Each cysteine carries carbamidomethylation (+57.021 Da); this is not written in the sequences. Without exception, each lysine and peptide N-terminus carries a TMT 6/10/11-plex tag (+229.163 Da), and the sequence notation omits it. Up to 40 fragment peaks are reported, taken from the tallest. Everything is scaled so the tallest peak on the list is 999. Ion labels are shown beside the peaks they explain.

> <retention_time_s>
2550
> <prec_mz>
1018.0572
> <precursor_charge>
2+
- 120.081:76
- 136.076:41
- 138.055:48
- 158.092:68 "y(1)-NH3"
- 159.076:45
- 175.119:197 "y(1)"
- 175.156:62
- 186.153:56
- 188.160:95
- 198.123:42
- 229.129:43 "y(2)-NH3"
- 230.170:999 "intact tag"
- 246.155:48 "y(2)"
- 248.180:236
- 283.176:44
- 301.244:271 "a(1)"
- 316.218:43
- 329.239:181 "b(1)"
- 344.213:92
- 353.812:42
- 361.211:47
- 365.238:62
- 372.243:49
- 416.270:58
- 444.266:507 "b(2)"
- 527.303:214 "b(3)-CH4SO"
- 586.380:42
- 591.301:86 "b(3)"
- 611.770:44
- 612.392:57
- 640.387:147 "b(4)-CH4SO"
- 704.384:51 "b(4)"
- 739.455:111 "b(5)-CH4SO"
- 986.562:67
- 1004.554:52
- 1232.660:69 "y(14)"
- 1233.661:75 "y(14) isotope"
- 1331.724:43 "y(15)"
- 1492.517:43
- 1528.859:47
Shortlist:
1) VDM[Oxidation]LVASAGTGGTITGIAR | strong
PTMs: oxidation on M3
Chemical formula: C83[13C]4H152N23[15N]O29S
Calculated mass: 2034.0982 Da
Precursor mass error: +0.8 ppm
Intensity explained: 68%
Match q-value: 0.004
From protein: Cystathionine beta-synthase (Cbs, P32232)
Position in protein: 245-263
Protein's organism: Rattus norvegicus
Measured neutral mass: 2034.100 Da

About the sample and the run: The sample analysed here came from Rattus norvegicus. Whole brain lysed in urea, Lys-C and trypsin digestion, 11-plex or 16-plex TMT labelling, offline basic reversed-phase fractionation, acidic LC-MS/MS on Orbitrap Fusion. Sample details: material: whole brain. For digestion, trypsin was used. Fragmentation was carried out by HCD, with Orbitrap Fusion as the instrument.